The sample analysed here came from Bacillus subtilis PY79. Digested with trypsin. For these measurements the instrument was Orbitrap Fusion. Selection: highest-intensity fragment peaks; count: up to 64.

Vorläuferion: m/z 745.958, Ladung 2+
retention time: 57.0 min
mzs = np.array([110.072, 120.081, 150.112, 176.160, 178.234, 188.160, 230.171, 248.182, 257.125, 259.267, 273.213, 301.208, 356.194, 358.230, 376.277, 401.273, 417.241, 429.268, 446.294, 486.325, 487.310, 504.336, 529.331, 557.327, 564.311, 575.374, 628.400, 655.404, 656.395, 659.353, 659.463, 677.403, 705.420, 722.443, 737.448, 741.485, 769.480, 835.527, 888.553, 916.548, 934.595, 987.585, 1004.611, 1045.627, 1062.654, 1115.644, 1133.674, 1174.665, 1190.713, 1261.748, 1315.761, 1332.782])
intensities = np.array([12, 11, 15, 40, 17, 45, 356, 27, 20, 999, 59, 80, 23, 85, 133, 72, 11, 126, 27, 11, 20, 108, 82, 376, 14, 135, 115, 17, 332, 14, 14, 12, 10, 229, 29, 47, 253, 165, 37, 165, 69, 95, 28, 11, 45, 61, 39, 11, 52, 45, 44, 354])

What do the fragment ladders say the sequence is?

Neutral mass 1489.901 Da (precursor m/z 745.958, 2+).

y series from the C-terminal end, starting value H2O + H+ (19.018):
y1 376.277: +357.259 = K(+229.16)
y2 504.336: +128.059 = Q
y3 575.374: +71.038 = A
y4 722.443: +147.069 = F
y5 835.527: +113.084 = L/I
y6 934.595: +99.068 = V
y7 1062.654: +128.059 = Q
y 1190.713: +128.059 = tentatively Q, or A + G, order unknown
Step from the last y ion to MH+: 300.20 = A with the terminal +229.16

Reading from the N-terminal end, the b series starts at a proton (1.007):
b1 301.208: +300.201 = A with the terminal +229.16
b2 358.230: +57.022 = G
b3 429.268: +71.038 = A
b4 557.327: +128.059 = Q
b5 656.395: +99.068 = V
b6 769.480: +113.085 = L/I
b7 916.548: +147.068 = F
b8 987.585: +71.037 = A
b9 1115.644: +128.059 = Q
From the last b ion up to MH+ less water: 357.25 = K(+229.16)

Result: (+229.16)-AGAQVIFAQK(+229.16), 1489.902 Da (calculated). These steps cannot tell L from I.

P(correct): 99%
Peak annotations:
| m/z | ion |
|---|---|
| 120.081 | imm F |
| 230.171 | cleaved tag |
| 257.125 | internal GAQ |
| 273.213 | a1 |
| 301.208 | b1 |
| 356.194 | internal GAQV |
| 358.230 | b2 |
| 376.277 | y1 |
| 401.273 | a3 |
| 429.268 | b3 |
| 486.325 | y2-H2O |
| 487.310 | y2-NH3 |
| 504.336 | y2 |
| 529.331 | a4 |
| 557.327 | b4 |
| 575.374 | y3 |
| 628.400 | a5 |
| 656.395 | b5 |
| 705.420 | y4-NH3 |
| 722.443 | y4 |
| 737.448 | precursor-NH3++ |
| 741.485 | a6 |
| 769.480 | b6 |
| 835.527 | y5 |
| 888.553 | a7 |
| 916.548 | b7 |
| 934.595 | y6 |
| 987.585 | b8 |
| 1045.627 | y7-NH3 |
| 1062.654 | y7 |
| 1115.644 | b9 |
| 1190.713 | y9 |